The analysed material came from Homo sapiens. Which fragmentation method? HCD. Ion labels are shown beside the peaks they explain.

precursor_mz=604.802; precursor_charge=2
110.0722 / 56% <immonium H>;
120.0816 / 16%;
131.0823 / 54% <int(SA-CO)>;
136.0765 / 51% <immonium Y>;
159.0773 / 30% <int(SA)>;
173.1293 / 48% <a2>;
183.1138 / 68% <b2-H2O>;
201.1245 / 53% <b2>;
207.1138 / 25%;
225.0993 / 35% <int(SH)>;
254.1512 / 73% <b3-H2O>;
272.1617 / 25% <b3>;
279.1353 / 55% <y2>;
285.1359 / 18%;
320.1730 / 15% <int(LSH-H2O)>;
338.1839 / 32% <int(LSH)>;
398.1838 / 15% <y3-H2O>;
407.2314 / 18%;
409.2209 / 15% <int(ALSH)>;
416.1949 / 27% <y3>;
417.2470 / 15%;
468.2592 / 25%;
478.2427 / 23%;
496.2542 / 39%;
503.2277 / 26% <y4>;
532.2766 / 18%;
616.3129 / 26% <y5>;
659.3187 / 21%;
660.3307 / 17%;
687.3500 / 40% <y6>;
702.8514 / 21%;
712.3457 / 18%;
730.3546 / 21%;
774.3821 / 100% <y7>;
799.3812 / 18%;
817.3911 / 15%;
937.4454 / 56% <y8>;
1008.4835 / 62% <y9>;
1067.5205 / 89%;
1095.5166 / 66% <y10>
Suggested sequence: ISAYSALSHPY
ID confidence: 0.99
Elemental formula: C56H81N13O17
Intensity explained: 71%
Bond coverage: 9 of 10
Organism: Homo sapiens
Measured neutral mass: 1207.589 Da
Order not shown by the fragments: P10-Y11